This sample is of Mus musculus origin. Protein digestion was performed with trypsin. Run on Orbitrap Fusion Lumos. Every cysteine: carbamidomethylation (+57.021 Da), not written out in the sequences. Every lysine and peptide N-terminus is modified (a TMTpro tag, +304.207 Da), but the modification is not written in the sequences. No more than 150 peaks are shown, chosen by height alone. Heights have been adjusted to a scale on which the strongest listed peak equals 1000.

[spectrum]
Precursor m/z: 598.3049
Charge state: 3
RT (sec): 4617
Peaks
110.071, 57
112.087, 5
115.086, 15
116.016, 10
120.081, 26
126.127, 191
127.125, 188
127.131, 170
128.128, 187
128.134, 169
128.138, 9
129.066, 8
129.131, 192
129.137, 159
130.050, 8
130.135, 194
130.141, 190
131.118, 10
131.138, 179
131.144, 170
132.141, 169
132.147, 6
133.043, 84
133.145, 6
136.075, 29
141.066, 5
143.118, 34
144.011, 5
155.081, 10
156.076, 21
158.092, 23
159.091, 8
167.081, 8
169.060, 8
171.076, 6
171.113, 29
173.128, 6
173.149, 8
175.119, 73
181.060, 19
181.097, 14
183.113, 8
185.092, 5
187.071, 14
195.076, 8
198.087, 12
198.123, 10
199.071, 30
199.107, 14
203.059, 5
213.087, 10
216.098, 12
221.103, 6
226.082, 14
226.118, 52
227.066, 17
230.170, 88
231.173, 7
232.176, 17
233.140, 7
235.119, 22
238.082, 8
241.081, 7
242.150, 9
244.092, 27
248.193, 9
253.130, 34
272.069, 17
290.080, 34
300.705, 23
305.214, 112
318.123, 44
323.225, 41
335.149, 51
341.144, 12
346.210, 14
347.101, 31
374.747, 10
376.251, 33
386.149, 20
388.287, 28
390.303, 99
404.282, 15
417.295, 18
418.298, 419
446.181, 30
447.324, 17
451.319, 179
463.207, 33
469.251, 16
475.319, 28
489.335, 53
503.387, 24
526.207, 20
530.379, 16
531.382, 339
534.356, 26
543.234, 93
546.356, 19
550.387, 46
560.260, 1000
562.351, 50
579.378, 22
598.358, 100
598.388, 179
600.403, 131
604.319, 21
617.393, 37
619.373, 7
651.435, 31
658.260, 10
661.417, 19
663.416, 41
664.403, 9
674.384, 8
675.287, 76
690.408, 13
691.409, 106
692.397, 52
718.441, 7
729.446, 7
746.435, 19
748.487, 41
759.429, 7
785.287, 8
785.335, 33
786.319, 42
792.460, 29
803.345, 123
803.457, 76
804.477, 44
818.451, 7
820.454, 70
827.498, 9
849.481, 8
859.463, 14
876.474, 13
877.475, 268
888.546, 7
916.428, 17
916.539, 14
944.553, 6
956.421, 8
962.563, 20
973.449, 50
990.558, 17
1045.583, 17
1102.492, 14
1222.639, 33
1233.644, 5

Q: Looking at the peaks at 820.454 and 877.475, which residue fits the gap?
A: Between the peaks lies a gap of 57.021, matching glycine (G), for which the residue mass is 57.021.

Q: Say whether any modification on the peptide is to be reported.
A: No, there is none to report.

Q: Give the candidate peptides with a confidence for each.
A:
  LLCEGLQDPQCR	near certain

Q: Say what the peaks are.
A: 175.119 y1, 335.149 y2, 463.207 y3, 560.260 y4, 675.287 y5, 803.345 y6, 916.428 y7, 973.449 y8, 1102.492 y9, 418.298 b1, 531.382 b2, 691.409 b3, 820.454 b4, 877.475 b5, 990.558 b6, 1233.644 b8, 158.092 y1-NH3, 318.123 y2-NH3, 446.181 y3-NH3, 543.234 y4-NH3, 658.260 y5-NH3, 785.335 y6-H2O, 786.319 y6-NH3, 956.421 y8-NH3, 859.463 b5-H2O, 390.303 a1, 503.387 a2, 663.416 a3, 792.460 a4, 849.481 a5, 962.563 a6, 143.118 GL-CO internal, 169.060 EG-H2O internal, 171.113 GL internal, 185.092 DP-CO internal, 187.071 EG internal, 198.123 PQ-CO internal, 213.087 DP internal, 216.098 QD-CO internal, 226.118 PQ internal, 242.150 LQ internal, 244.092 QD internal, 272.069 CE-H2O internal, 290.080 CE internal, 341.144 QDP internal, 347.101 CEG internal, 386.149 PQC internal, 112.087 Imm-R-NH3, 133.043 Imm-C(cam), 305.214 tag ion, 126.127 tag reporter, 127.125 tag reporter, 127.131 tag reporter, 128.128 tag reporter, 128.134 tag reporter, 128.138 tag reporter, 129.131 tag reporter, 129.137 tag reporter, 130.135 tag reporter, 130.141 tag reporter, 131.138 tag reporter, 131.144 tag reporter, 132.141 tag reporter, 132.147 tag reporter, 133.145 tag reporter

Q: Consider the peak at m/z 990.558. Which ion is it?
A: That peak, m/z 990.558, is b6: the first 6 residues (LLCEGL), charge 1+.

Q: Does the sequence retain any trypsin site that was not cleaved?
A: No.

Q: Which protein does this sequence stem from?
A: Ribonuclease inhibitor (Rnh1, Q91VI7), residues 127 to 138.

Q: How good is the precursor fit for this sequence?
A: Error -0.2 ppm vs. calculated m/z 598.3050.